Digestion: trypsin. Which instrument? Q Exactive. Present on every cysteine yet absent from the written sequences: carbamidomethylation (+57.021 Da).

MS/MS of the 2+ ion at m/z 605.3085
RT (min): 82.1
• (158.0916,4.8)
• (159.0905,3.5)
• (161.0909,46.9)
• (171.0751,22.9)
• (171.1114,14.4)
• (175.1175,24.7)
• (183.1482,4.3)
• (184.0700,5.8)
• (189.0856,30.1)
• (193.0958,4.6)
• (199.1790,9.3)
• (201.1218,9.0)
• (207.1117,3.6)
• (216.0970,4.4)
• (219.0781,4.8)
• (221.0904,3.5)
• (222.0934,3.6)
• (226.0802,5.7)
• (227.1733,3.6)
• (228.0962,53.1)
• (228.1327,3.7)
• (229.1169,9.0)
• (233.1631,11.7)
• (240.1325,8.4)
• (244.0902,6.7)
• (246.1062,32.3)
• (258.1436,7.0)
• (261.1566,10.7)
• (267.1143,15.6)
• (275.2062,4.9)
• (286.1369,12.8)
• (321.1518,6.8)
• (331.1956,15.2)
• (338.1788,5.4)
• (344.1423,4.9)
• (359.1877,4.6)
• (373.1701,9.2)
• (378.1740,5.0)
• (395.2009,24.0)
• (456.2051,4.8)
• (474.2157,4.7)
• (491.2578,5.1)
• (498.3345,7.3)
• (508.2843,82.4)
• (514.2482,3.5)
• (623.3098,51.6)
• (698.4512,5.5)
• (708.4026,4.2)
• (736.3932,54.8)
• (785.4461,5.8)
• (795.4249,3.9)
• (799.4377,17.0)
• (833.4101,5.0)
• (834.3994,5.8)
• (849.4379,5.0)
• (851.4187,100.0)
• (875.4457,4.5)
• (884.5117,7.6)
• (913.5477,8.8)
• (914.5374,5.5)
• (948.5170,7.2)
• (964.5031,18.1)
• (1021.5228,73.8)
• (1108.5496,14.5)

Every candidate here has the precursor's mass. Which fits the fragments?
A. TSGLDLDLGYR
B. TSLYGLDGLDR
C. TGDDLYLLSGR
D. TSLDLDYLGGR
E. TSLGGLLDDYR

TSGLDLDLGYR, listed as A.

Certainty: 0.99
Peak labels: y1-NH3 (158.09), a2 (161.09), b2-H2O (171.08), internal GL (171.11), y1 (175.12), b2 (189.09), internal GY-CO (193.10), internal LD-CO (201.12), internal GY (221.09), b3-H2O (228.10), internal LD (229.12), internal SGL-H2O (240.13), b3 (246.11), internal SGL (258.14), internal GLD (286.14), y2-NH3 (321.15), a4 (331.20), y2 (338.18), internal DLD (344.14), b4 (359.19), internal SGLD (373.17), y3-NH3 (378.17), y3 (395.20), b5-H2O (456.21), b5 (474.22), y4-NH3 (491.26), y4 (508.28), y5 (623.31), y6 (736.39), y7-H2O (833.41), y7-NH3 (834.40), y7 (851.42), y8 (964.50), y9 (1021.52), y10 (1108.55)